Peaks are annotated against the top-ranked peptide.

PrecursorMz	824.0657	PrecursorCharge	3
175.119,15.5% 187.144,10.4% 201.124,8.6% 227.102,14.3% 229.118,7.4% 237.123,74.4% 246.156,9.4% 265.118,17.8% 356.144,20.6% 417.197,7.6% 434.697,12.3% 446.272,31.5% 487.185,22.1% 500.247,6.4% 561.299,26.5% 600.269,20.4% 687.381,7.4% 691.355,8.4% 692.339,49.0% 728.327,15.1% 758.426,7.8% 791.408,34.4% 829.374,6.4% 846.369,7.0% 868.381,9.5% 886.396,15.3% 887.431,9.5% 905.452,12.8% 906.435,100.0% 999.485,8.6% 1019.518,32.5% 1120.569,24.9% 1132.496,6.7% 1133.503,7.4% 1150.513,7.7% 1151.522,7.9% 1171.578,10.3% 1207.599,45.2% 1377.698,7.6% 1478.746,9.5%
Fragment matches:
175.12: y1+
201.12: int(IS)
227.10: int(PE)
229.12: int(ID)
237.12: a2+
246.16: y2+
265.12: b2+
356.14: int(PEE)
417.20: int(STID)
446.27: y4+
487.19: int(PEEM)
561.30: y5+
600.27: int(PEEMI)
692.34: y6+
728.33: int(PEEMIQ)
791.41: y7+
846.37: b7-H2O+
906.44: y8+
1019.52: y9+
1120.57: y10+
1132.50: b10-H2O+
1133.50: b10-H2O+ iso1
1150.51: b10+
1151.52: b10+ iso1
1207.60: y11+
1377.70: y13+
1478.75: y14+
Candidate: TYPEEMIQTGISTIDVMN[Deamidated]SIAR
Probability correct: 0.99
Calculated mass: 2469.1767 Da
Error: -0.6 ppm
Intensity explained: 83%
Cleavages seen: 14 of 21
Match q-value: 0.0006

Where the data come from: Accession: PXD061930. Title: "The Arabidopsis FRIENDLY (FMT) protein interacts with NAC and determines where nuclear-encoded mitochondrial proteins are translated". The sample under study is from Arabidopsis thaliana. The proteins were cleaved with trypsin. Recorded on Q Exactive Plus.